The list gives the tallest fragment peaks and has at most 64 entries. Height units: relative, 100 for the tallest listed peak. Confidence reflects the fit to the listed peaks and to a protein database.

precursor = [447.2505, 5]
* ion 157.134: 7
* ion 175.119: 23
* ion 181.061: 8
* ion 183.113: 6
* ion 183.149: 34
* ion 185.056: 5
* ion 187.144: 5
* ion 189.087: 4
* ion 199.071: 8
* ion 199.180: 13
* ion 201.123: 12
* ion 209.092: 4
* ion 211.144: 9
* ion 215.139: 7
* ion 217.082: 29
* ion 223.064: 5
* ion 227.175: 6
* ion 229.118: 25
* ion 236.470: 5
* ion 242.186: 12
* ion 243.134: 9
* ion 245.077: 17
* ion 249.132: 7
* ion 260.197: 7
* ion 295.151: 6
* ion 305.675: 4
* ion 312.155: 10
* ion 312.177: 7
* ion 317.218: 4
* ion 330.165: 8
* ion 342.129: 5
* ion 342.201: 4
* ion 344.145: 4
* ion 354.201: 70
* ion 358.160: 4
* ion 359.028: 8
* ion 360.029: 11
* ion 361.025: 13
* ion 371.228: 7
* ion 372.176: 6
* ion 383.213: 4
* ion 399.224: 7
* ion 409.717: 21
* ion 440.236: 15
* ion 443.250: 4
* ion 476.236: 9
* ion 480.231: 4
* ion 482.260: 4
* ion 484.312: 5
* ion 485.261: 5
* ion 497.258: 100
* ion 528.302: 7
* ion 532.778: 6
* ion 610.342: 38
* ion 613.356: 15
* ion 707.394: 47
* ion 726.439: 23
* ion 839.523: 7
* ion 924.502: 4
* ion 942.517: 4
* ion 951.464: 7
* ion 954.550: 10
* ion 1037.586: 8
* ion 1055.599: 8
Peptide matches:
* LKELELIDTIIDEPLGGAHR (confident)
Matched intensity: 87% | Bond coverage: 17 of 19 | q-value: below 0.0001 | Species: Aliivibrio salmonicida | Measured neutral mass: 2231.216 Da | Residues whose order the peaks leave open: L1-K2, D12-E13
Explained peaks:
497.258  y5
354.201  y7²⁺
707.394  y7
610.342  y6
183.149  PL-CO internal
217.082  DT internal
229.118  ID internal
175.119  y1
726.439  b6
409.717  y8-H2O²⁺
245.077  DE internal
440.236  y4
613.356  b5
199.180  LI-CO internal
201.123  ID-CO internal
242.186  b2
954.550  b8
312.155  IDT-H2O internal
211.144  PL internal
243.134  EL internal
476.236  y9²⁺
199.071  DT-H2O internal
330.165  IDT internal
1037.586  b9-H2O
1055.599  b9
951.464  y9
839.523  b7
312.177  y2
249.132  y5²⁺
528.302  b9²⁺
215.139  TI internal
371.228  b3
372.176  ELE internal
227.175  LI internal
532.778  y10²⁺
295.151  y2-NH3
485.261  ELEL internal
484.312  b4
236.470  y7³⁺
342.129  DEP internal
187.144  TI-CO internal
342.201  LID internal
383.213  y3
358.160  IDE internal
305.675  y6²⁺
480.231  y5-NH3
443.250  LIDT internal
189.087  DT-CO internal

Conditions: The origin of the sample is Aliivibrio salmonicida LFI1238. Recorded for this sample: strain: LFI1238; medium: minimal medium with 1% beta-chitin as sole carbon source; time: mid-exponential phase. Enzymatic digestion was performed using trypsin. Spectra from Q Exactive, fragmentation method HCD.